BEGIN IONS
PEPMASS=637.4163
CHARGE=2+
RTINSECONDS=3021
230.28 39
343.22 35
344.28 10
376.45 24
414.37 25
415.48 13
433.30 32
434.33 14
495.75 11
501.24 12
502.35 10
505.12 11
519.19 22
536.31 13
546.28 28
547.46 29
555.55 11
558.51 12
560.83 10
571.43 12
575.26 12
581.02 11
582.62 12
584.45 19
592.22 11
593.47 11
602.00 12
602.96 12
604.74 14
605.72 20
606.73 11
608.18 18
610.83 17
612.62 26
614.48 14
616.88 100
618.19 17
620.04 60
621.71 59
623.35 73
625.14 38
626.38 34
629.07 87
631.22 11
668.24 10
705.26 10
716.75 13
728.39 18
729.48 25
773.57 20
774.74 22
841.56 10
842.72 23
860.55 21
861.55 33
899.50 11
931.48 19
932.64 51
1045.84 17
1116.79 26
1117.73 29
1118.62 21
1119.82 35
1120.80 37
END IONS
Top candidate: [TMT6plex]-LASGK[Acetyl]LGK[TMT6plex] (0.99)
Elemental formula: C52[13C]8H106N12[15N]2O15; Theoretical neutral mass: 1272.8171 Da; Order taken from the database: none
Identified fragments: 343.22 b1, 433.30 y2, 546.28 y3, 414.37 b2, 376.45 y1, 860.55 y6, 773.57 y5, 931.48 y7, 728.39 b5, 501.24 b3, 558.51 b4, 841.56 b6

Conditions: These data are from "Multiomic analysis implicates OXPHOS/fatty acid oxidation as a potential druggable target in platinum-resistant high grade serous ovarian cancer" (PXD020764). organism=Homo sapiens. Sample details: material: cells; health: high grade serous ovarian cancer; extract: acetyl-lysine peptide enrichment (acetylome); multiplexed conditions: cell line pairs (platinum-sensitive and resistant), carboplatin 8 h, 24 h or vehicle, plus bridge channel. The digestion used trypsin. Acquisition details: instrument Orbitrap Fusion, fragmentation CID. The fragment scans are low resolution (about ±0.5 m/z).